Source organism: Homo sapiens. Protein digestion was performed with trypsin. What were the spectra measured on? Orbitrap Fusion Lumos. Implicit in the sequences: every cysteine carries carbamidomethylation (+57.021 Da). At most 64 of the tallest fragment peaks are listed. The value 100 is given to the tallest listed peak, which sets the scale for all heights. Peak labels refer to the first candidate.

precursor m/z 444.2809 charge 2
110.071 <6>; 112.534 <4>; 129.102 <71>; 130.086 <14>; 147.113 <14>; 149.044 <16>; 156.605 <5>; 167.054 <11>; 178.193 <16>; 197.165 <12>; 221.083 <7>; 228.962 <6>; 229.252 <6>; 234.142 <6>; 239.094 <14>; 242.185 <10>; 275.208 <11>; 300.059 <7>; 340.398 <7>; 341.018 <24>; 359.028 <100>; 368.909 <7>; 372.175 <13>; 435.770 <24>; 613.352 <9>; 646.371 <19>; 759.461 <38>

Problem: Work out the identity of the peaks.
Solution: 147.113 (y1+ +K) | 275.208 (y2+ +K) | 646.371 (y5+ +EEL) | 759.461 (y6+ +I) | 242.185 (b2+ +KI) | 613.352 (b5+ +EEL) | 129.102 (y1-H2O+) | 130.086 (y1-NH3+) | 435.770 (parent-NH3++) | 372.175 (internal-IEE)

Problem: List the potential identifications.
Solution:
#1 KIEELKK	0.95